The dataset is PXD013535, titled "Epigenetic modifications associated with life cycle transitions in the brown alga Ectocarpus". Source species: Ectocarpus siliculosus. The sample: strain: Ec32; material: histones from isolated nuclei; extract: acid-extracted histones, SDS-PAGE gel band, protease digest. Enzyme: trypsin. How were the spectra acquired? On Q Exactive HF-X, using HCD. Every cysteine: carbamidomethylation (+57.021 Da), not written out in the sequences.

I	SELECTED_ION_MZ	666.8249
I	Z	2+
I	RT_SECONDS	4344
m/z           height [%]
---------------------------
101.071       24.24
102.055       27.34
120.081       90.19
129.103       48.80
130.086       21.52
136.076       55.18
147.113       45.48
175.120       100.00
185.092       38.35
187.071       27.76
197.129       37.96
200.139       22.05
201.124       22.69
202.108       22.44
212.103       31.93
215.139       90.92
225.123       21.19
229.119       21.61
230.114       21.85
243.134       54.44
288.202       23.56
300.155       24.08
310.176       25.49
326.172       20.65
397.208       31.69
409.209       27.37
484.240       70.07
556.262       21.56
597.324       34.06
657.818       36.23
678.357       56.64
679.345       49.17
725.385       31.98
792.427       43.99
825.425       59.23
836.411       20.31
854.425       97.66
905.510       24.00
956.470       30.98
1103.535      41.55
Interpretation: QTFMFSATFPR
Confidence in the match: 99%
Modified residues: none | Theoretical neutral mass: 1331.6332 Da | Source protein: RNA helicase (Esi_0186_0022, D8LH21) | Location: 399-409 | Taxon: Ectocarpus siliculosus | Measured neutral mass: 1331.635 Da | Stretches of unproven order: Q1-T2, S6-P10
Peaks accounted for: 175.120: y1 | 120.081: F immonium | 825.425: y7 | 678.357: y6 | 1103.535: y9 | 657.818: parent-H2O^2+ | 212.103: b2-H2O | 956.470: y8 | 101.071: a1 | 230.114: b2
Likely interfering peptide: ELTTEIDNNIEQISSYK (3+, m/z 666.33): 147.113: y1 | 243.134: b2 | 310.176: y2 | 397.208: y3 | 484.240: y4 | 597.324: y5 | 725.385: y6 | 854.425: y7